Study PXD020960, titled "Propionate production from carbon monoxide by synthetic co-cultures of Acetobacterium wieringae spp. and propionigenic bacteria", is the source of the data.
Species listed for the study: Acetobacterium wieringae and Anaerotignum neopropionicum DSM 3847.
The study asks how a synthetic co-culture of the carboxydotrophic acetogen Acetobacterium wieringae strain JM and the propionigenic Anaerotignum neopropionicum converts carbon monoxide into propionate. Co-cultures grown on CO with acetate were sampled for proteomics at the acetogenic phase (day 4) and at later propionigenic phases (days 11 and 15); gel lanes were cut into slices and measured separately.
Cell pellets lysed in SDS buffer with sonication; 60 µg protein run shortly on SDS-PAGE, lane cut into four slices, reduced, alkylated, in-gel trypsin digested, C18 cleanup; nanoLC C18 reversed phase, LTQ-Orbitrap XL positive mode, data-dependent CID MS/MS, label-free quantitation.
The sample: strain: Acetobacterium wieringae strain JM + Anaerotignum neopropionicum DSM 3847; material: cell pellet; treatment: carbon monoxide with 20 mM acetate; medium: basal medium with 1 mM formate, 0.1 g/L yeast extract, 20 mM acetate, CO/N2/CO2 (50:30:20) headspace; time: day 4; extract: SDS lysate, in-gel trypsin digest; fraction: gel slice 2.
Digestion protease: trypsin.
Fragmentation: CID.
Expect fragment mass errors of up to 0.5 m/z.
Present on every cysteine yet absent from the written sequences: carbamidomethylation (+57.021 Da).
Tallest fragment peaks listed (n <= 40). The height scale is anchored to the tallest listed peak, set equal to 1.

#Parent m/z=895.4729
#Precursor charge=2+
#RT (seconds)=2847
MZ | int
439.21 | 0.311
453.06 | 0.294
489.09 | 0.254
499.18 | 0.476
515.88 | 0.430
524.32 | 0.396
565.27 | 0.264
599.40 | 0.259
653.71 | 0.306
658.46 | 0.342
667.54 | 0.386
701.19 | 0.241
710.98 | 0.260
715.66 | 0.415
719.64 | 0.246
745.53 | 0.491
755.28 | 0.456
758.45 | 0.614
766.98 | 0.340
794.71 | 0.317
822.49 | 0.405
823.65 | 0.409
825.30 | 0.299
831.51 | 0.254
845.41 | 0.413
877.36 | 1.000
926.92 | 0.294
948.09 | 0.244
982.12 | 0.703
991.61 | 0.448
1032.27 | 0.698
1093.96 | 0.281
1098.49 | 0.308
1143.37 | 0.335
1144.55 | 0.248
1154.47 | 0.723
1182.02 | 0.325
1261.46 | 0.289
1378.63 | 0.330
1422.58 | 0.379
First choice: not identified